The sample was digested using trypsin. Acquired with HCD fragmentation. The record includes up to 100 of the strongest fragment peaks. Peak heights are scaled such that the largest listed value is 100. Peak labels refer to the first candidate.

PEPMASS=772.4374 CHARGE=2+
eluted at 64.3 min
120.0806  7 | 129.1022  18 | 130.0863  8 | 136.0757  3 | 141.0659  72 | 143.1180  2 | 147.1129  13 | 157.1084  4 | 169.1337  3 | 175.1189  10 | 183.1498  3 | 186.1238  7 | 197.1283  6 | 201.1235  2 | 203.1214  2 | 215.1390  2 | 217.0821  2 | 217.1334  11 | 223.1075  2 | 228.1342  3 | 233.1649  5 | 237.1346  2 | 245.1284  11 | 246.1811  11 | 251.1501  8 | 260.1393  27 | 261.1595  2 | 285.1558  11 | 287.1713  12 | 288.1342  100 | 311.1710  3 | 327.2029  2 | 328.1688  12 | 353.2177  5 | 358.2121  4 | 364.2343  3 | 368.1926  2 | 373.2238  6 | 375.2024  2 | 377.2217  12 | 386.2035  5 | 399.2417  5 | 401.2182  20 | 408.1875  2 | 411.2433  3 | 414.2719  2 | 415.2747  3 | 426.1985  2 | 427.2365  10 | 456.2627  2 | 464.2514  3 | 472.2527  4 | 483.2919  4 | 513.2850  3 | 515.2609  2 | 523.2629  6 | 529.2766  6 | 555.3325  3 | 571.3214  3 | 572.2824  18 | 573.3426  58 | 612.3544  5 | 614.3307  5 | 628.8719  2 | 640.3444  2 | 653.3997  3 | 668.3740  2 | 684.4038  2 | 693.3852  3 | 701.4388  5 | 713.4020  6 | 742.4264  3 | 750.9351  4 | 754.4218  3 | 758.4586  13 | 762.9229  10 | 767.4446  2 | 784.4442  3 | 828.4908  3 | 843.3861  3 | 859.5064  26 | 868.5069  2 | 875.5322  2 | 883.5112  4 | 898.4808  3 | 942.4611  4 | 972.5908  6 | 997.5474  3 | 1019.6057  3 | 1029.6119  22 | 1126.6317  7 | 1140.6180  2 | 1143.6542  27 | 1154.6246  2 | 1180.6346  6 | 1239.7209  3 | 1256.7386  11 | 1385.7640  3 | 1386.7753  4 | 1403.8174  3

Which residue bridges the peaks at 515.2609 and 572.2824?
The observed gap, 57.0215, agrees with the residue mass of glycine (G), 57.0215.

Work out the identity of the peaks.
y1 +K at 147.1129 | y2 +V at 246.1811 | y3 +M at 377.2217 | y5 +PV at 573.3426 | y6 +K at 701.4388 | y7 +G at 758.4586 | y8 +T at 859.5064 | y9 +L at 972.5908 | y10 +G at 1029.6119 | y11 +N at 1143.6542 | y12 +L at 1256.7386 | y12++ at 628.8719 | y13 +F at 1403.8174 | b1 +(+43.01)-P at 141.0659 | b2 +F at 288.1342 | b3 +L at 401.2182 | b4 +N at 515.2609 | b5 +G at 572.2824 | y1-H2O at 129.1022 | y1-NH3 at 130.0863 | y11-NH3 at 1126.6317 | y12-NH3 at 1239.7209 | y13-NH3 at 1386.7753 | a2 at 260.1393 | a3 at 373.2238 | int(PV-CO) at 169.1337 | int(GK) at 186.1238 | int(PV) at 197.1283 | int(LT) at 215.1390 | int(LN) at 228.1342 | int(FL-CO) at 233.1649 | int(FL) at 261.1595 | int(LNG) at 285.1558 | int(TGK) at 287.1713 | int(PVM) at 328.1688 | int(FLN) at 375.2024 | int(NGLT) at 386.2035 | int(PVMV) at 427.2365 | int(KPVM) at 456.2627 | immonium F at 120.0806

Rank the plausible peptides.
{"(+43.01)-PFLNGLTGKPVMVK": 0.99}

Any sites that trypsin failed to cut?
Zero.

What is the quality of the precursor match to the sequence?
The error is +0.7 ppm relative to the theoretical m/z of 772.4369.